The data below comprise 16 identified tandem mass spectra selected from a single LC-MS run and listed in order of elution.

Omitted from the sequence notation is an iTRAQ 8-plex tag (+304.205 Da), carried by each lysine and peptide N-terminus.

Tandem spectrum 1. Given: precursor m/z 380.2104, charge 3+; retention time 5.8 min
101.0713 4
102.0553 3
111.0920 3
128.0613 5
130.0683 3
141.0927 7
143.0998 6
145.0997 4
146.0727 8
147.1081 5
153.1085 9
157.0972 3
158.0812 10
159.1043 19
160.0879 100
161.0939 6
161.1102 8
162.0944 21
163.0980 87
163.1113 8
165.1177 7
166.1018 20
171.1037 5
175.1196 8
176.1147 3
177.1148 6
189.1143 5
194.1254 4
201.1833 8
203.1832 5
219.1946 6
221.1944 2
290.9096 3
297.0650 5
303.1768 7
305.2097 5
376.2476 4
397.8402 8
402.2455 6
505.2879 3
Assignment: AETMVQR
Assignment confidence: probable
PTMs: only the fixed ones
Peak identities:
ion	m/z
y1	175.1196
y2	303.1768
y3	402.2455
b1	376.2476
b2	505.2879
Q immonium	101.0713
E immonium	102.0553
intact tag	305.2097

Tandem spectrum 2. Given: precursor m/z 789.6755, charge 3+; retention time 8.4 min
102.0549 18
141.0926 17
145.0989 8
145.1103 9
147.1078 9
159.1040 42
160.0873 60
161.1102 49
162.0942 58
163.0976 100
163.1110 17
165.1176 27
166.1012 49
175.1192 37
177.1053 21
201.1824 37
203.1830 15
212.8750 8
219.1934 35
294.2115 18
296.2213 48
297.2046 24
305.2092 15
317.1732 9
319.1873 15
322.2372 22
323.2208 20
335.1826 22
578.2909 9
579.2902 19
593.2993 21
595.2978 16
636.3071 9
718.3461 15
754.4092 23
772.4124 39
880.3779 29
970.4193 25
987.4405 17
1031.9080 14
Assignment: SEDEDNEEQPGDEERER
Assignment confidence: probable
PTMs: only the fixed ones
Peak identities:
ion	m/z
y1	175.1192
y5	718.3461
y8	987.4405
b3	636.3071
b5	880.3779
y8-NH3	970.4193
E immonium	102.0549
intact tag	305.2092

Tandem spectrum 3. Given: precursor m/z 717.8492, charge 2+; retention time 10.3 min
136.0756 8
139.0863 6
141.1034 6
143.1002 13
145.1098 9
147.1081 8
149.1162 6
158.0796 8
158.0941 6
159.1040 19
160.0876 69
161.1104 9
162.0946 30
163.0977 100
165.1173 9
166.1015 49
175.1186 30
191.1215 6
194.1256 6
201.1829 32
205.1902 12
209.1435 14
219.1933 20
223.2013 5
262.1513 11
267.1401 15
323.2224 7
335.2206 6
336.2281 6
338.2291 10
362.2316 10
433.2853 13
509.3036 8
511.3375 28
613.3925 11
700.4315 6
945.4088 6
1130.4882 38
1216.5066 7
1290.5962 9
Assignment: GQSSSSMAGYR
Assignment confidence: probable
PTMs: only the fixed ones
Peak identities:
ion	m/z
y1	175.1186
y9	945.4088
b1	362.2316
y1-NH3	158.0941
Y immonium	136.0756

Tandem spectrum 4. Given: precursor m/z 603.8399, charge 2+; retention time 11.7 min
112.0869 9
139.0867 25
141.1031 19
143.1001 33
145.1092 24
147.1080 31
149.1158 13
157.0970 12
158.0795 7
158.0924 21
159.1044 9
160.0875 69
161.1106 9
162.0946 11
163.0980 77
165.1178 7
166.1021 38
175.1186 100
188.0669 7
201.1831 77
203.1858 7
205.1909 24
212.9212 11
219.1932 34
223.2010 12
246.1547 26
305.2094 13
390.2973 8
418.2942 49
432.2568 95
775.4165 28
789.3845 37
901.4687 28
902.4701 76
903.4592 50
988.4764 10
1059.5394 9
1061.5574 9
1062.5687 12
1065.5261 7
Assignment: IQNDTGVR
Assignment confidence: probable
PTMs: only the fixed ones
Peak identities:
ion	m/z
y1	175.1186
y4	432.2568
y7	789.3845
b1	418.2942
b4	775.4165
y1-NH3	158.0924
a1	390.2973
R-NH3 immonium	112.0869
intact tag	305.2094

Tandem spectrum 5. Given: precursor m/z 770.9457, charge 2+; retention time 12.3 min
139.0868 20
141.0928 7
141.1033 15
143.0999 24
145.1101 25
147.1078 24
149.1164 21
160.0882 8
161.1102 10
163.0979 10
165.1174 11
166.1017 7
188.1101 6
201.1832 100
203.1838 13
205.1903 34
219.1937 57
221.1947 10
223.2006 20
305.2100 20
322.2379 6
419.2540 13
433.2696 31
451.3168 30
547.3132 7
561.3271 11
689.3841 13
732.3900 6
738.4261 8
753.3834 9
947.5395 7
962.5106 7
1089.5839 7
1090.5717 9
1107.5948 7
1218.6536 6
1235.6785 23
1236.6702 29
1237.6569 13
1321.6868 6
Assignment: NQANMVQK
Assignment confidence: probable
Other possibilities: QQQLSAEK via the M+1 peak, unlikely
Different peptides fit this precursor.
PTMs: only the fixed ones
Peak identities (top candidate):
ion	m/z
y1	451.3168
b1	419.2540
b2	547.3132
b4	732.3900
b6	962.5106
b7	1090.5717
intact tag	305.2100

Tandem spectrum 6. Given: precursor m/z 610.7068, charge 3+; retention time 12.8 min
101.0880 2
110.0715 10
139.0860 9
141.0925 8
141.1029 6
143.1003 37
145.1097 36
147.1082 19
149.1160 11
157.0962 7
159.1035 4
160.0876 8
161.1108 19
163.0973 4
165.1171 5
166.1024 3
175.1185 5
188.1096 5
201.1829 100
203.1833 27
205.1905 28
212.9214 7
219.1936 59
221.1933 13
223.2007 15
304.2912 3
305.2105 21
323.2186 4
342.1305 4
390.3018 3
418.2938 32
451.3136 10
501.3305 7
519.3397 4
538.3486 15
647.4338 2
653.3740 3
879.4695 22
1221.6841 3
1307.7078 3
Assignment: ITKPEDSK
Assignment confidence: confident
PTMs: only the fixed ones
Peak identities:
ion	m/z
y1	451.3136
y2	538.3486
y3	653.3740
y5	879.4695
b1	418.2938
b2	519.3397
b2-H2O	501.3305
a1	390.3018
intact tag	305.2105

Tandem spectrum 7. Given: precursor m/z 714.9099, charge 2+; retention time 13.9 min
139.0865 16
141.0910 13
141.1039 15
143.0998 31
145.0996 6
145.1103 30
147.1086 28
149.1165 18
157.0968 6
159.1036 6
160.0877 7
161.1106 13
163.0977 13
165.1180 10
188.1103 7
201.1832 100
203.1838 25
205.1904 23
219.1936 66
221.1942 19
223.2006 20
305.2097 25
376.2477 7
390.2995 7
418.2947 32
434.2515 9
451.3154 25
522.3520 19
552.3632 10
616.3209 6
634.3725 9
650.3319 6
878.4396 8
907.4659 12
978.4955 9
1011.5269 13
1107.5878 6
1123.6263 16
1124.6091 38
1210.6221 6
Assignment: ISEASDAK
Assignment confidence: confident
PTMs: only the fixed ones
Peak identities:
ion	m/z
y1	451.3154
y2	522.3520
y7	1011.5269
b1	418.2947
b3	634.3725
b6	907.4659
b7	978.4955
a1	390.2995
intact tag	305.2097

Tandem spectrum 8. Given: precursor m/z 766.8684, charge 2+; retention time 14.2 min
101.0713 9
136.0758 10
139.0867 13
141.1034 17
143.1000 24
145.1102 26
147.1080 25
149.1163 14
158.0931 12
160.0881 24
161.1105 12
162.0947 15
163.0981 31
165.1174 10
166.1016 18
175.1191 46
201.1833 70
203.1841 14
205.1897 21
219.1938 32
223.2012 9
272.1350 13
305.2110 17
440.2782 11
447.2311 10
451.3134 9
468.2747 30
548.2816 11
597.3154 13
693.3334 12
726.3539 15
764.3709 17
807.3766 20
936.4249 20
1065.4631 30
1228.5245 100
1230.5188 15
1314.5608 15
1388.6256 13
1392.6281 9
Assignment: YEEMQTSANR
Assignment confidence: confident
PTMs: only the fixed ones
Peak identities:
ion	m/z
y1	175.1191
y4	447.2311
y5	548.2816
y7	807.3766
y8	936.4249
y9	1065.4631
b1	468.2747
b2	597.3154
b3	726.3539
y1-NH3	158.0931
y2-NH3	272.1350
a1	440.2782
Q immonium	101.0713
Y immonium	136.0758
intact tag	305.2110

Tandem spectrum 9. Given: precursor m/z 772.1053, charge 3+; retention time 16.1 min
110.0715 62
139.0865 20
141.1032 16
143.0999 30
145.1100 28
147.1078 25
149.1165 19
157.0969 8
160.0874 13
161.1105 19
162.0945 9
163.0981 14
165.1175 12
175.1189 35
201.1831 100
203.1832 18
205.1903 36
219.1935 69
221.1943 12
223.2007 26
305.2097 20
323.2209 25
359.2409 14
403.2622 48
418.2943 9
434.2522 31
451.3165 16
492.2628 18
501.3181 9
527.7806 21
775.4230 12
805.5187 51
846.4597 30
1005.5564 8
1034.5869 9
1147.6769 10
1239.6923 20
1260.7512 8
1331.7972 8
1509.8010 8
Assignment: EINNAHAILNDPTKR
Assignment confidence: confident
PTMs: only the fixed ones
Peak identities:
ion	m/z
y1	175.1189
y4	805.5187
y4++	403.2622
y6	1034.5869
y7	1147.6769
y8	1260.7512
y9	1331.7972
b1	434.2522
b4	775.4230
b5	846.4597
b6++	492.2628
b7++	527.7806
b11	1509.8010
H immonium	110.0715
intact tag	305.2097

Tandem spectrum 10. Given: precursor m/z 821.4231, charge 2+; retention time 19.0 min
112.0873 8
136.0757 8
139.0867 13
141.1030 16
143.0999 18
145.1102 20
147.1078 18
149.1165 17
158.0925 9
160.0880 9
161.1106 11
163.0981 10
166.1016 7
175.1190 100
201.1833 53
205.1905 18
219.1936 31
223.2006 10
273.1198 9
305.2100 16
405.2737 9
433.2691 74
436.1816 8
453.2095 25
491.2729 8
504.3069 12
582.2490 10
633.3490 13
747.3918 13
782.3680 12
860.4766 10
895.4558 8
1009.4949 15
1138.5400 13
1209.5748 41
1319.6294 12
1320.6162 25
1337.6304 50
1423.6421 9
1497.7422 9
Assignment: QAENLTVEYDR
Assignment confidence: confident
PTMs: only the fixed ones
Peak identities:
ion	m/z
y1	175.1190
y3	453.2095
y4	582.2490
y6	782.3680
y7	895.4558
y8	1009.4949
y9	1138.5400
y10	1209.5748
b1	433.2691
b2	504.3069
b3	633.3490
b4	747.3918
b5	860.4766
y1-NH3	158.0925
y2-NH3	273.1198
y3-NH3	436.1816
a1	405.2737
R-NH3 immonium	112.0873
Y immonium	136.0757
intact tag	305.2100

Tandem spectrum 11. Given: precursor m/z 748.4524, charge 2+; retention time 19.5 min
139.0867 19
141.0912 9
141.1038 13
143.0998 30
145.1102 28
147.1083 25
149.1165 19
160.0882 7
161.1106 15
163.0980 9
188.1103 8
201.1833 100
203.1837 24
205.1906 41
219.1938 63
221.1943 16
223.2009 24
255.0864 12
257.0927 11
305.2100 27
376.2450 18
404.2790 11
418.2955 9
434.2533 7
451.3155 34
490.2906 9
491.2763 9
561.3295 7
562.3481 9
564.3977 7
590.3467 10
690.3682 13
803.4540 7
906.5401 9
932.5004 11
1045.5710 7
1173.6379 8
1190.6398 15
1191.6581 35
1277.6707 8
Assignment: ANAELELK
Assignment confidence: confident
PTMs: only the fixed ones
Peak identities:
ion	m/z
y1	451.3155
y2	564.3977
b1	376.2450
b2	490.2906
b3	561.3295
b4	690.3682
b5	803.4540
b6	932.5004
b7	1045.5710
intact tag	305.2100

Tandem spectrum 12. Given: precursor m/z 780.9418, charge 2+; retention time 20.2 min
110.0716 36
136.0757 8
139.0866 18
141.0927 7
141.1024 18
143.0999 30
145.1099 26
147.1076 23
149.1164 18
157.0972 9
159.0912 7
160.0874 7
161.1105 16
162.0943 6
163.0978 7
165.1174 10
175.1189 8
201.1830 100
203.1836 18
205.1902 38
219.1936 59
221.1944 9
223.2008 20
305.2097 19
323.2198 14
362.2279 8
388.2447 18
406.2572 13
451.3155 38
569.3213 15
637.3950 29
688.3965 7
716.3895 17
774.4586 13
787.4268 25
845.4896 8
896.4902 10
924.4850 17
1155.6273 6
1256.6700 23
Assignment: TYFAHWK
Assignment confidence: confident
PTMs: only the fixed ones
Peak identities:
ion	m/z
y1	451.3155
y2	637.3950
y3	774.4586
y4	845.4896
y6	1155.6273
b1	406.2572
b2	569.3213
b3	716.3895
b4	787.4268
b5	924.4850
a3	688.3965
a5	896.4902
H immonium	110.0716
Y immonium	136.0757
W immonium	159.0912
intact tag	305.2097

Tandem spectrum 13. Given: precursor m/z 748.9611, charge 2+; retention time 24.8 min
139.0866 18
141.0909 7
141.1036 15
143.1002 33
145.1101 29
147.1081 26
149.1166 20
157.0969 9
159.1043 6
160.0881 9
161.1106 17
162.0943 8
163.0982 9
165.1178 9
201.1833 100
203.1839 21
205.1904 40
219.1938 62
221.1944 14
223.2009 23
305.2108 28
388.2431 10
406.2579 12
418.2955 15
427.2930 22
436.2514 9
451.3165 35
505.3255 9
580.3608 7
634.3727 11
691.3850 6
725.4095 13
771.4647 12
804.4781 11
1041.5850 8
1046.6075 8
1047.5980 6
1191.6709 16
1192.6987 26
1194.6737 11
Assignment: TVEGLLEK
Assignment confidence: probable
PTMs: only the fixed ones
Peak identities:
ion	m/z
y1	451.3165
y2	580.3608
b1	406.2579
b2	505.3255
b3	634.3727
b4	691.3850
b5	804.4781
b7	1046.6075
intact tag	305.2108

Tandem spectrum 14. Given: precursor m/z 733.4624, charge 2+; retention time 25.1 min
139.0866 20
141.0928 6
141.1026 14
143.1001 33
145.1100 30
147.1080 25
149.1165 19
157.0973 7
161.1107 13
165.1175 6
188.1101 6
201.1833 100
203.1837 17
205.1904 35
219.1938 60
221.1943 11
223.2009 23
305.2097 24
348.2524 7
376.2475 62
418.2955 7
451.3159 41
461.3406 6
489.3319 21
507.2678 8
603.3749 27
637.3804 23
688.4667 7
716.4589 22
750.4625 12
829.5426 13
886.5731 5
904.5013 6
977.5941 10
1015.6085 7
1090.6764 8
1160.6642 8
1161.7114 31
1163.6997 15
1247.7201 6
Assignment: AINLLGEK
Assignment confidence: confident
PTMs: only the fixed ones
Peak identities:
ion	m/z
y1	451.3159
y3	637.3804
y4	750.4625
y6	977.5941
y7	1090.6764
b1	376.2475
b2	489.3319
b3	603.3749
b4	716.4589
b5	829.5426
b6	886.5731
b7	1015.6085
a1	348.2524
a2	461.3406
a4	688.4667
intact tag	305.2097

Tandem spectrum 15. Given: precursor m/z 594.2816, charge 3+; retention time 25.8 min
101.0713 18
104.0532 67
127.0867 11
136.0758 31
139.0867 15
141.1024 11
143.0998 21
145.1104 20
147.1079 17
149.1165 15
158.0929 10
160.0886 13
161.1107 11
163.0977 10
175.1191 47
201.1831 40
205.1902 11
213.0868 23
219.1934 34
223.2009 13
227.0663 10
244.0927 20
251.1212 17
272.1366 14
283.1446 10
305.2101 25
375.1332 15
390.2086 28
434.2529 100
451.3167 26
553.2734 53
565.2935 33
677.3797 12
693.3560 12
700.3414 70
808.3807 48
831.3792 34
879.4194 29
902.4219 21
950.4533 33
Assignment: EMQDAAMFYTNR
Assignment confidence: confident
PTMs: only the fixed ones
Peak identities:
ion	m/z
y1	175.1191
y3	390.2086
y4	553.2734
y5	700.3414
y6	831.3792
y7	902.4219
b1	434.2529
b2	565.2935
b3	693.3560
b4	808.3807
b5	879.4194
b6	950.4533
y1-NH3	158.0929
y2-NH3	272.1366
internal QD	244.0927
internal MQD	375.1332
Q immonium	101.0713
M immonium	104.0532
Y immonium	136.0758
intact tag	305.2101

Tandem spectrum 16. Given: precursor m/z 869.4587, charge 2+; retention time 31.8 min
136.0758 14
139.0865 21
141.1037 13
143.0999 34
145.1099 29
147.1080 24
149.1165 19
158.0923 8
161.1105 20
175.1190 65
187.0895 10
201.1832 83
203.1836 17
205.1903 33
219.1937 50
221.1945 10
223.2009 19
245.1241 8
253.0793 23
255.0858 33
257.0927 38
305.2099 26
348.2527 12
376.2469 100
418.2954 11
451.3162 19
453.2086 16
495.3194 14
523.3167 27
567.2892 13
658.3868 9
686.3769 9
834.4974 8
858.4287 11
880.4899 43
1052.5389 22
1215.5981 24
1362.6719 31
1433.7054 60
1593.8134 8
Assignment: AFYGDTLVTGFSR
Assignment confidence: confident
PTMs: only the fixed ones
Peak identities:
ion	m/z
y1	175.1190
y5	567.2892
y8	880.4899
y10	1052.5389
y11	1215.5981
y12	1362.6719
b1	376.2469
b2	523.3167
b3	686.3769
b5	858.4287
y1-NH3	158.0923
y2-NH3	245.1241
a1	348.2527
a2	495.3194
a3	658.3868
Y immonium	136.0758
intact tag	305.2099

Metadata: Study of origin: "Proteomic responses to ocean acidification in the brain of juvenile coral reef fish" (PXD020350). The sample was obtained from Acanthochromis polyacanthus. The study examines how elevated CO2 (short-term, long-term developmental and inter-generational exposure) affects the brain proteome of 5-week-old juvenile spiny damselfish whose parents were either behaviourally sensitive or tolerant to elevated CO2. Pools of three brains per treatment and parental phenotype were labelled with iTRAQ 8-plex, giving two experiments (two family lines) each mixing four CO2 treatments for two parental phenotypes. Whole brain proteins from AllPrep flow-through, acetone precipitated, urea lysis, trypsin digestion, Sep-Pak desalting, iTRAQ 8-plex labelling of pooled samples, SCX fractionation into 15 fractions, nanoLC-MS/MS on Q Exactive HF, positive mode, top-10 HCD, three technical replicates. Recorded for this sample: material: whole brain; time: juvenile, 5 weeks old; extract: protein, tryptic peptides, SCX fractionated; mixed channels: control and elevated CO2 (short-term, long-term, inter-generational) for sensitive and tolerant parental phenotypes. Proteolytic enzyme: trypsin. MS used: Q Exactive HF.